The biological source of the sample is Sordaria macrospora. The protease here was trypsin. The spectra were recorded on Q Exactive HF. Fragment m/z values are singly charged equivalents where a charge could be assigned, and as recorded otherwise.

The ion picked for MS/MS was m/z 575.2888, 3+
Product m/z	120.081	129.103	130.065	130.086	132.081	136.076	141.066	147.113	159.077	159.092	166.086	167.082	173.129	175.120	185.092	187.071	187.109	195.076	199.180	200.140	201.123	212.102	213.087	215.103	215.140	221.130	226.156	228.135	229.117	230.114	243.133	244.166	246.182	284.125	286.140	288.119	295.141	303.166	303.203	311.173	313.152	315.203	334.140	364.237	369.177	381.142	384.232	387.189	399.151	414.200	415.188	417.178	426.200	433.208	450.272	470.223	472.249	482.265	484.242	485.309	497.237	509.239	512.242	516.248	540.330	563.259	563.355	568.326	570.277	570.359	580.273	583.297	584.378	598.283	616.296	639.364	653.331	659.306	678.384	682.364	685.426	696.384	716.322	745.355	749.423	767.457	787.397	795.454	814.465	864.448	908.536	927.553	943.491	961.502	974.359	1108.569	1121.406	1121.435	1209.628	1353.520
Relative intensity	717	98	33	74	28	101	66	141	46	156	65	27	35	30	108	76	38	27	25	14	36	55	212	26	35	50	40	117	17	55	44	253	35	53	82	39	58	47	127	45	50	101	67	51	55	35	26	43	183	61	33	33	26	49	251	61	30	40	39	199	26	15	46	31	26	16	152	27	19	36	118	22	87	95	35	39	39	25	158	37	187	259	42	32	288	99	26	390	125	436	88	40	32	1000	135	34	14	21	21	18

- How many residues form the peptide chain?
  16 residues.

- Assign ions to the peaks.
  y1	147.11
y2	246.18
y3	303.20
y4	450.27
y5	563.36
y6	678.38
y7	749.42
y8	864.45
y9	961.50
y10	1108.57
y11	1209.63
b2	187.07
b3	286.14
b4	414.20
b6	616.30
y1-18	129.10
y1-17	130.09
y9-18	943.49
y9-18(2+)	472.25
b5-18	497.24
b6-18	598.28
b7-18	745.36
a2	159.08
internal PD-28	185.09
internal DV-28	187.11
internal VQ-28	200.14
internal DI-28	201.12
internal QT-18	212.10
internal PD	213.09
internal DV	215.10
internal VQ	228.14
internal DI	229.12
internal QT	230.11
internal PDA	284.13
internal PDAD	399.15
internal DIFG	433.21
internal PDADIF	659.31
imm(F)	120.08

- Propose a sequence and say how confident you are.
  ADVQTTFPDADIFGVK (0.99)

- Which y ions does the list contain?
  y1, y2, y3, y4, y5, y6, y7, y8, y9, y10 and y11.

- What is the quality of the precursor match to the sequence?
  Referenced to the computed m/z of 575.2894, the error is -1.1 ppm.